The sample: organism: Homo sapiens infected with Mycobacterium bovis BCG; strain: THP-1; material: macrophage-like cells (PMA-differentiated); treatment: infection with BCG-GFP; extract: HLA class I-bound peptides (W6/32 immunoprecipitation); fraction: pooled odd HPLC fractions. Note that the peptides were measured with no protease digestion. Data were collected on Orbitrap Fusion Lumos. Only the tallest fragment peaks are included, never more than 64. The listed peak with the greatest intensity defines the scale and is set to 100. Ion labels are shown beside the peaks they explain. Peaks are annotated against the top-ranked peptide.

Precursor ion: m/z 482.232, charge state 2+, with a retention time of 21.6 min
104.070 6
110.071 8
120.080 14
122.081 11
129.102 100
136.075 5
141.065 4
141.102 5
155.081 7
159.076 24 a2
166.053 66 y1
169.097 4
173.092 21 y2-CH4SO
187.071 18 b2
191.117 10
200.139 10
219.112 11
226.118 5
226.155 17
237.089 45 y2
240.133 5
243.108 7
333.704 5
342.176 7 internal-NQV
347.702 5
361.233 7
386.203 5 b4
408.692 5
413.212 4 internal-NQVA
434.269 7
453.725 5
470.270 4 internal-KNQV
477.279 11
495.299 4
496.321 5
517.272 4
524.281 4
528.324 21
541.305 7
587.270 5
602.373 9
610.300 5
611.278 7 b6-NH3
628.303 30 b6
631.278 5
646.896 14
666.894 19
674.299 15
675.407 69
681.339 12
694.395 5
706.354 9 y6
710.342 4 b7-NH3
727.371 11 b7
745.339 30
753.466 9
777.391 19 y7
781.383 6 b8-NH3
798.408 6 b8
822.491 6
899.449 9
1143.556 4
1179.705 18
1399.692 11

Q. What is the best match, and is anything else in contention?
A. DAAKNQVAM[Oxidation]
Assignment confidence: 0.99
Next best: none close